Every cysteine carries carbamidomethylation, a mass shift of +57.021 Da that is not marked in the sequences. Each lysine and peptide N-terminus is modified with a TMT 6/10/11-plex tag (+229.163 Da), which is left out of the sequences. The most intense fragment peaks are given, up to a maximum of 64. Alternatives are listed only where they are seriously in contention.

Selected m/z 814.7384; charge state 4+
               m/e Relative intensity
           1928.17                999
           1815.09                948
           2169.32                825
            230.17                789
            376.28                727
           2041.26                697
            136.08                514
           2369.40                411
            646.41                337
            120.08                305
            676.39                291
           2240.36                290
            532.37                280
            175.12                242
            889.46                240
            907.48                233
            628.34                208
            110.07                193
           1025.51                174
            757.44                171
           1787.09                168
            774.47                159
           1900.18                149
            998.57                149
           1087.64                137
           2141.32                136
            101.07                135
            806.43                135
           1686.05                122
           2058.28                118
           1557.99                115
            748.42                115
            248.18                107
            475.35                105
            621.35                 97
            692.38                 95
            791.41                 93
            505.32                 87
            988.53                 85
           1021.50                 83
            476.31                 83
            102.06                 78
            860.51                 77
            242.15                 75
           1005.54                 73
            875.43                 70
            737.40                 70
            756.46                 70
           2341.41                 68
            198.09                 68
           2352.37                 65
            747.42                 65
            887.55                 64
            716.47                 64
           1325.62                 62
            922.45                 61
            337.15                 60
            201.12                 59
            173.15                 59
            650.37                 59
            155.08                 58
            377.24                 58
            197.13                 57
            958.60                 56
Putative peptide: KEIEELKQELIQAEIQNGVK (high, 99%)
Theoretical neutral mass: 3254.9261 Da; Mass error: -0.5 ppm; Explained intensity: 64%; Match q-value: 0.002; Source protein: Aminoacyl tRNA synthase complex-interacting multifunctional protein 1 (AIMP1, Q12904); Protein's organism: Homo sapiens; Neutral mass: 3254.924 Da
Annotated peaks: {"101.07": "immonium Q", "102.06": "immonium E", "230.17": "whole tag", "242.15": "internal IQ", "376.28": "y_1", "475.35": "y_2", "532.37": "y_3", "646.41": "y_4", "716.47": "b_2", "757.44": "y_5-NH3", "774.47": "y_5", "887.55": "y_6", "958.60": "b_4", "1087.64": "b_5", "1557.99": "b_7", "1686.05": "b_8", "1787.09": "a_9", "1815.09": "b_9", "1900.18": "a_10", "1928.17": "b_10", "2041.26": "b_11", "2141.32": "a_12", "2169.32": "b_12", "2240.36": "b_13", "2341.41": "a_14", "2352.37": "b_14-NH3", "2369.40": "b_14"}

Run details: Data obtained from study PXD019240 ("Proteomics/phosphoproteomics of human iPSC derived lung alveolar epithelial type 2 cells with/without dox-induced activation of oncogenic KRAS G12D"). The specimen is from Homo sapiens. The sample: strain: iPSC line with NKX2-1 GFP and SFTPC tdTomato reporters; material: iPSC-derived alveolar epithelial type 2 cells; genotype: doxycycline-inducible KRAS G12D in AAVS1; extract: whole proteome; tmt mix: doxycycline vs vehicle. The proteins underwent trypsin digestion. Tandem mass spectra were obtained on Q Exactive HF-X. Charge deconvolution was applied to those fragments whose charge was readable.